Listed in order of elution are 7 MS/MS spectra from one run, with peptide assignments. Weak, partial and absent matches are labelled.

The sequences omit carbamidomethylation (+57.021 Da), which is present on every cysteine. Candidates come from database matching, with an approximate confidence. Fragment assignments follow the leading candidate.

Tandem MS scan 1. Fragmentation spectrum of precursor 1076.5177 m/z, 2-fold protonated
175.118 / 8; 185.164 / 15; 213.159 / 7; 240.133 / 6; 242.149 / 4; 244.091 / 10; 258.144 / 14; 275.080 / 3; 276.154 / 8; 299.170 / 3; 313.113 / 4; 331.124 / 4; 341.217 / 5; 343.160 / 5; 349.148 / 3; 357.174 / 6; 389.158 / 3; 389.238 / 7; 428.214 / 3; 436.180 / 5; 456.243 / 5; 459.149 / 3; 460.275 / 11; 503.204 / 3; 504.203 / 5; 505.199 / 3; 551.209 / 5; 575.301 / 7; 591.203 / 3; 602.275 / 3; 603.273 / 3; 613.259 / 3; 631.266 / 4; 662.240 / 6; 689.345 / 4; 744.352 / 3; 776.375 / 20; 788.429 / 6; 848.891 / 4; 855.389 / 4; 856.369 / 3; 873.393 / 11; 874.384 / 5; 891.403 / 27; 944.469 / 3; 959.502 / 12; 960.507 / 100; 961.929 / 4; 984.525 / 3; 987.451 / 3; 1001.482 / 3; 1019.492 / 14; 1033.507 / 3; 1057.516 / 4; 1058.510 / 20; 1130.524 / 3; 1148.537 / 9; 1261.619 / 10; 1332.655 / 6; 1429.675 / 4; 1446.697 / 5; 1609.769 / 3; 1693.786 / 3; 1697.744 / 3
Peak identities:
276.154,y2 +EK
389.238,y3 +L
460.275,y4 +A
575.301,y5 +D
689.345,y6 +N
776.375,y7 +S
1019.492,y9 +KN[Deamidated]
1148.537,y10 +E
1332.655,y12 +AL
1446.697,y13 +N
1609.769,y14 +Y
848.891,y15++ +S
213.159,b2 +VL
341.217,b3 +Q
456.243,b4 +D
258.144,y2-H2O
1001.482,y9-H2O
1130.524,y10-H2O
1429.675,y13-NH3
961.929,y17-NH3++
874.384,b8-NH3
185.164,a2
242.149,internal-LQ
244.091,internal-QD
299.170,internal-NAL
313.113,internal-QDS-H2O
331.124,internal-QDS
349.148,internal-YNA
357.174,internal-LQD
428.214,internal-NALE
436.180,internal-SYNA
Proposed peptides:
1. VLQDSYNALEKN[Deamidated]SNDALEK (good)

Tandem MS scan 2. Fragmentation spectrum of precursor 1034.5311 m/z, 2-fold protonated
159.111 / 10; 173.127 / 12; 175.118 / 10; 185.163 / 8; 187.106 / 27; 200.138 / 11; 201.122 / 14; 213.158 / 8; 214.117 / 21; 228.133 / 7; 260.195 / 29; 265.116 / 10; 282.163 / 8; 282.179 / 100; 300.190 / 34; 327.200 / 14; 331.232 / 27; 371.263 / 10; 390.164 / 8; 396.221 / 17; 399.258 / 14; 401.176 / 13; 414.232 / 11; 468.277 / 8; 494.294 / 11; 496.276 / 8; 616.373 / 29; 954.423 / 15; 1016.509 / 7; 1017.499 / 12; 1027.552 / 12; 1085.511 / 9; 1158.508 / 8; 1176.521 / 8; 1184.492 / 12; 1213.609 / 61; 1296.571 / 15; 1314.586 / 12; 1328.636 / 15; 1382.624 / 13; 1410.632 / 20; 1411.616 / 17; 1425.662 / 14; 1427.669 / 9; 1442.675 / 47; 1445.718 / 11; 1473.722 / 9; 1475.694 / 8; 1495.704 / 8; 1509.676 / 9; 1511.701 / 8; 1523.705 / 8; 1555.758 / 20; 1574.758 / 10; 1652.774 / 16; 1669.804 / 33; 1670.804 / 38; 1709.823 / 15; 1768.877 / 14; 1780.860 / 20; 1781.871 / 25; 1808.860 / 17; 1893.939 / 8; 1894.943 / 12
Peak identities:
260.195,y2 +IK
331.232,y3 +A
494.294,y4 +Y
1027.552,y8
1213.609,y10 +GE
1328.636,y11 +N[Deamidated]
1442.675,y12 +N
1555.758,y13 +I
1669.804,y14 +N
1768.877,y15 +V
187.106,b2 +VS
300.190,b3 +I
399.258,b4 +V
1473.722,b13
1574.758,b14 +T
1808.860,b16 +YA
1425.662,y12-NH3
1652.774,y14-NH3
282.179,b3-H2O
496.276,b5-NH3
159.111,a2
371.263,a4
1445.718,a13
173.127,internal-SI-CO
185.163,internal-IV-CO
200.138,internal-NI-CO
201.122,internal-SI
213.158,internal-IV
214.117,internal-VN
228.133,internal-NI
265.116,internal-TY
327.200,internal-IVN
414.232,internal-SIVN
1670.804,y14 iso1
Proposed peptides:
1. VSIVNINN[Deamidated]GERFETYAIK (firm)

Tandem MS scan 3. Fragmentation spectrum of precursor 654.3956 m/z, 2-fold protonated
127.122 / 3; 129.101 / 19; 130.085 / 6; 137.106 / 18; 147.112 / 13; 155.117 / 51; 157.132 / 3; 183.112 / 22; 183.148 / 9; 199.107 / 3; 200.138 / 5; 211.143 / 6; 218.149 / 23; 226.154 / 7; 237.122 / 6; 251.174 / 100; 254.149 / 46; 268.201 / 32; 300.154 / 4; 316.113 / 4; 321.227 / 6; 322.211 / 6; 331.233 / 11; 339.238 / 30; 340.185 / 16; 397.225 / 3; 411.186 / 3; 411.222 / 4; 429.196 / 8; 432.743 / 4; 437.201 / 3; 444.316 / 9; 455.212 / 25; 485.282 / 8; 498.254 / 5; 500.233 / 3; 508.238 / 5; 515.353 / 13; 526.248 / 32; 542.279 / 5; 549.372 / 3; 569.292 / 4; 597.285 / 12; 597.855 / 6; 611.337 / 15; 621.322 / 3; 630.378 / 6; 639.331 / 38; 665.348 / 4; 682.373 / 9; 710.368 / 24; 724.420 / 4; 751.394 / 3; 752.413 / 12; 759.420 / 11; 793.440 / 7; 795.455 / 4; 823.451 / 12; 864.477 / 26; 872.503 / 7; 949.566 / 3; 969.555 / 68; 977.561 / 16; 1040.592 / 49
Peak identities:
147.112,y1 +K
218.149,y2 +A
331.233,y3 +I
444.316,y4 +L
515.353,y5 +A
630.378,y6 +D
759.420,y7 +E
872.503,y8 +I
969.555,y9 +P
485.282,y9++
1040.592,y10 +A
268.201,b2 +[Delta:H(2)C(2)]-IK
339.238,b3 +A
549.372,b5 +PI
793.440,b7 +ED
397.225,b7++
864.477,b8 +A
432.743,b8++
977.561,b9 +L
129.101,y1-H2O
130.085,y1-NH3
200.138,y2-H2O
251.174,b2-NH3
321.227,b3-H2O
322.211,b3-NH3
949.566,a9
183.148,internal-PI-CO
211.143,internal-PI
300.154,internal-DAL
316.113,internal-EDA
340.185,internal-PIE
411.222,internal-APIE
429.196,internal-IEDA
455.212,internal-PIED
526.248,internal-PIEDA
639.331,internal-PIEDAL
Proposed peptides:
1. [Delta:H(2)C(2)]-IKAPIEDALIAK (fair)

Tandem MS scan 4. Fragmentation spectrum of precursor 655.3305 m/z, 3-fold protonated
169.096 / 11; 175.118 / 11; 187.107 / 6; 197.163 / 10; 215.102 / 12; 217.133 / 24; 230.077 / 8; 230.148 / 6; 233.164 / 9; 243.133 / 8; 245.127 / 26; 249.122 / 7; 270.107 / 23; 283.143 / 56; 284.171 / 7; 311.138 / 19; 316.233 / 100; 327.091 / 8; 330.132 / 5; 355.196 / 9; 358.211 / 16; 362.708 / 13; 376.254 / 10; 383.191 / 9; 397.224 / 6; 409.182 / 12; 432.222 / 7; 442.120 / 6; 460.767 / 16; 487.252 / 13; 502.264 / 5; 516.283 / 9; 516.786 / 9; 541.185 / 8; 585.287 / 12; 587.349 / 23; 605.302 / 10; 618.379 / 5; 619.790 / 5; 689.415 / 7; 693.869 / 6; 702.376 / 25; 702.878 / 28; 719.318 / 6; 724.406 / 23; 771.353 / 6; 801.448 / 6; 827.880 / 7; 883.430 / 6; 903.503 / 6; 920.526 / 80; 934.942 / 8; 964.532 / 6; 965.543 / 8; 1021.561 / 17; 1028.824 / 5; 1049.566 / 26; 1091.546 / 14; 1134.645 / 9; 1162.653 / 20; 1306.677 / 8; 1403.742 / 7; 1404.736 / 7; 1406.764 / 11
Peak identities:
316.233,y2 +LR[Dimethyl]
587.349,y5 +GVD
724.406,y6 +H
362.708,y6++
920.526,y8 +PV
460.767,y8++
1049.566,y9 +E
1162.653,y10 +L
1406.764,y12 +PF
215.102,b2 +VD
330.132,b3 +D
903.503,y8-NH3
516.283,y9-H2O++
541.185,b5-NH3
187.107,a2
217.133,internal-PF-CO
230.077,internal-DN
243.133,internal-LE
245.127,internal-PF
358.211,internal-PFL
409.182,internal-HGVD
487.252,internal-PFLE
605.302,internal-PVHGVD
516.786,y9-H2O++ iso1
Proposed peptides:
1. VDDNNPFLEPVHGVDLR[Dimethyl] (fair)

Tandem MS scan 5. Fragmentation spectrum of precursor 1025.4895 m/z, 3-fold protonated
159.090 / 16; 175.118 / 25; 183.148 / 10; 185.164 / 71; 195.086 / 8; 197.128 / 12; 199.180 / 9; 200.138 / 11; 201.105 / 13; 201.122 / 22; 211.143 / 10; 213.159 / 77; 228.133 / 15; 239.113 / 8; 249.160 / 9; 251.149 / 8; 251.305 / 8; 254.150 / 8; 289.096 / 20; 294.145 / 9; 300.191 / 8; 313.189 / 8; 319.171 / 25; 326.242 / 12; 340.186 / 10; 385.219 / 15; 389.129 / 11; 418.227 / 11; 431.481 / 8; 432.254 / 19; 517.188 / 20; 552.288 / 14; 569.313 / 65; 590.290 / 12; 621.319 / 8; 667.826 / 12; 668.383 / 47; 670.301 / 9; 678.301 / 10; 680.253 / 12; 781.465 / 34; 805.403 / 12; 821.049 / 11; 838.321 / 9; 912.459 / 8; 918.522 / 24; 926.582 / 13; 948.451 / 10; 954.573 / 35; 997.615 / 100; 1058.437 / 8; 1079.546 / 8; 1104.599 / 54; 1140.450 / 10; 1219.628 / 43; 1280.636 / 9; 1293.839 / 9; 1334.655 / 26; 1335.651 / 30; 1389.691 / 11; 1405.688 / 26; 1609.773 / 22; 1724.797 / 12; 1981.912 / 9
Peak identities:
175.118,y1 +R
319.171,y3 +GS
432.254,y4 +L
569.313,y5 +H
668.383,y6 +V
781.465,y7 +L
918.522,y8 +H
1104.599,y9 +W
1219.628,y10 +D
1334.655,y11 +N[Deamidated]
667.826,y11++
1405.688,y12 +A
1609.773,y14 +GF
1724.797,y15 +D
213.159,b2 +IV
326.242,b3 +I
552.288,y5-NH3
185.164,a2
201.122,internal-IS
251.149,internal-HL
289.096,internal-CQ
300.191,internal-VIS
389.129,internal-PMC
517.188,internal-PMCQ
680.253,internal-PMCQY
159.090,Imm-W
1335.651,y11 iso1
Proposed peptides:
1. IVISPMCQYSAVDGFAN[Deamidated]DWHLVHLGSR at M+1 (good)

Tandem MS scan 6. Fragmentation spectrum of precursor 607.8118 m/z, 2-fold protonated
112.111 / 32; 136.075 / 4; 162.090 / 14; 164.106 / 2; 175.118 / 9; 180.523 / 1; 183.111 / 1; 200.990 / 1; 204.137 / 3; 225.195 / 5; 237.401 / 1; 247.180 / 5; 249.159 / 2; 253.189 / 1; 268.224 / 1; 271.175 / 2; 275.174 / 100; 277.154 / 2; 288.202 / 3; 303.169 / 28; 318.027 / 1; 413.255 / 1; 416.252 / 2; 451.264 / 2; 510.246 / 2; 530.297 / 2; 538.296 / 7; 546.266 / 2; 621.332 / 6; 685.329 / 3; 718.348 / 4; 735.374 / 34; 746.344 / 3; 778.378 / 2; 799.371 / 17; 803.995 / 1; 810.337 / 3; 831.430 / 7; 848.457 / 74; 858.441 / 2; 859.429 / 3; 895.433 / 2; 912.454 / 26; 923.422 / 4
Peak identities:
175.118,y1 +R
288.202,y2 +L
451.264,y3 +Y
538.296,y4 +S
685.329,y5 +M[Oxidation]
799.371,y6 +N
912.454,y7 +L
303.169,b2 +[Delta:H(2)C(2)]-YL
416.252,b3 +L
530.297,b4 +N
271.175,y2-NH3
621.332,y5-CH4SO
735.374,y6-CH4SO
848.457,y7-CH4SO
895.433,y7-NH3
746.344,b6-H2O
162.090,a1
275.174,a2
249.159,internal-YL-CO
277.154,internal-YL
136.075,Imm-Y
Proposed peptides:
1. [Delta:H(2)C(2)]-YLLNM[Oxidation]SYLR (good)

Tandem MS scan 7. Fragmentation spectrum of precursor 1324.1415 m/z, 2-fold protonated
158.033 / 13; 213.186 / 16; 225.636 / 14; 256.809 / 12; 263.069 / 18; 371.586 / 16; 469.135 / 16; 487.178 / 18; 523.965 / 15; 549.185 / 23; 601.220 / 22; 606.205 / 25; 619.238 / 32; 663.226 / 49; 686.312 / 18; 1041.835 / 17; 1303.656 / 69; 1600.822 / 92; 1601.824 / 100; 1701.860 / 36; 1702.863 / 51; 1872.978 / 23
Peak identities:
1600.822,b15
686.312,y6-H2O
1601.824,b15 iso1
Proposed peptides:
1. SDTVQDLPVALM[Oxidation]GTRFPVEGN[Deamidated]EVR (speculative)
2. SDTVQ[Deamidated]DLPVALM[Oxidation]GTRFPVEGNEVR (speculative)

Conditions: The sample under study is from Flavobacterium johnsoniae UW101. Conditions of this sample: strain: UW101; material: soluble fraction; extract: SDS-PAGE gel bands, trypsin digest. Peptides were produced with trypsin as the protease. Note that the instrument was Orbitrap Fusion Lumos.